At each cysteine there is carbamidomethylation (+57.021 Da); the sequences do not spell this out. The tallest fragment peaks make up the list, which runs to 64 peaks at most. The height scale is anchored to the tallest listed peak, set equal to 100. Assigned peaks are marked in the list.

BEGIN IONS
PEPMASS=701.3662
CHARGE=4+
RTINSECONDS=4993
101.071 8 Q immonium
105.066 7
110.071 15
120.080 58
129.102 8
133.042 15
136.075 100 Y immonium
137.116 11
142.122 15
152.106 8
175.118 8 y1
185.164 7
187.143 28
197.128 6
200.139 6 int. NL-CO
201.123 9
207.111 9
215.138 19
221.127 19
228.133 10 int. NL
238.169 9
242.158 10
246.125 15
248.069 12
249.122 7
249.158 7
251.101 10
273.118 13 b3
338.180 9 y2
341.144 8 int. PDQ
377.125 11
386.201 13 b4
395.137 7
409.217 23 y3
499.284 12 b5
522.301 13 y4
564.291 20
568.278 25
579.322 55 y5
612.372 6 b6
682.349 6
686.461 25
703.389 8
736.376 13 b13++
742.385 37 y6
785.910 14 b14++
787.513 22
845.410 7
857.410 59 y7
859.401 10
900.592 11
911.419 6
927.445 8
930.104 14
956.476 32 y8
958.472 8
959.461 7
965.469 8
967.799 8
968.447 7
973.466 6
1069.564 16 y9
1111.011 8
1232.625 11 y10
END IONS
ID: ASNLLLNYKNPDQVYLVDYGLAYR
Conf.: near certain
Close rivals: nothing close
Modifications: none; Calculated monoisotopic mass: 2801.4388 Da; Precursor error: -1.1 ppm; Source protein: Serine/threonine-protein kinase VRK1 (VRK1, Q99986); Residues: 180-203; Taxon: Homo sapiens; Observed mass: 2801.436 Da; Residues the ladder does not order: A1-N3, N7-Q13

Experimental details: Source organism: Homo sapiens. Enzyme: trypsin. The experiment used HCD for fragmentation.